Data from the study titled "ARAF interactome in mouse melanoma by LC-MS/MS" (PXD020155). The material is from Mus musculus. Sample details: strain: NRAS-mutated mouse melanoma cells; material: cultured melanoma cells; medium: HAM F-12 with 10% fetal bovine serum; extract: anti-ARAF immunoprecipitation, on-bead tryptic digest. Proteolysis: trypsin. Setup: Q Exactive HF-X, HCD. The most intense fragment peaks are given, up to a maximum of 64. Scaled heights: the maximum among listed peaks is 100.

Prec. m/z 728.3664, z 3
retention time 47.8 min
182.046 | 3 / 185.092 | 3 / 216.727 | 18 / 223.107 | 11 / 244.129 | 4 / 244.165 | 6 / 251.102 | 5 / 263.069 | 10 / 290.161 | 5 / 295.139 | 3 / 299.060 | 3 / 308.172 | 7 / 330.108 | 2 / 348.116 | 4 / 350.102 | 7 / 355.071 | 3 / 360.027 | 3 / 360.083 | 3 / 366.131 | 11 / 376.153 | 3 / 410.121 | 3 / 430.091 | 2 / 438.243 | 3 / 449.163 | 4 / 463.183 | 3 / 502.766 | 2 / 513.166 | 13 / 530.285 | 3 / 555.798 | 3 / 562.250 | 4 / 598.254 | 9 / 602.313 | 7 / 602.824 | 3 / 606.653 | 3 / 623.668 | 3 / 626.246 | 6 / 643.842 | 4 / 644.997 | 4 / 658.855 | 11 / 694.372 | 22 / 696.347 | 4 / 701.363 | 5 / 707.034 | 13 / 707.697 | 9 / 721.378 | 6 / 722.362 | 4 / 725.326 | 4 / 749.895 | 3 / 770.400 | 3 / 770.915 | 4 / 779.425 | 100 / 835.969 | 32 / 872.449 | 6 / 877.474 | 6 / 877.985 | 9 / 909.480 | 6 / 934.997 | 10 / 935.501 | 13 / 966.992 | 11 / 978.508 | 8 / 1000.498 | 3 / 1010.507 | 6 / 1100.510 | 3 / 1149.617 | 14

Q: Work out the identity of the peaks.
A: 223.11 [a2], 251.10 [b2], 263.07 [DM(ox) internal], 308.17 [y6-H2O++], 348.12 [b3-H2O], 350.10 [SDM(ox) internal], 366.13 [b3], 376.15 [DM(ox)I internal], 438.24 [y8++], 449.16 [b4-CH4SO], 463.18 [SDM(ox)I internal], 502.77 [y9++], 513.17 [b4], 562.25 [b5-CH4SO], 598.25 [a5], 602.31 [y11++], 626.25 [b5], 645.00 [y18+++], 658.86 [y12++], 694.37 [y13++], 707.03 [p-CH4SO+++], 721.38 [y14-NH3++], 722.36 [p-H2O+++], 770.92 [y15-NH3++], 779.43 [y15++], 835.97 [y16++], 909.48 [y17++], 935.00 [y18-CH4SO++], 935.50 [y18-CH4SO++ isotope], 966.99 [y18++], 1010.51 [y19++]

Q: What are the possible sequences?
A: YSDM(ox)IVAAIQAEKNRAGSSR
How sure: secure, 99%
Next best: n/a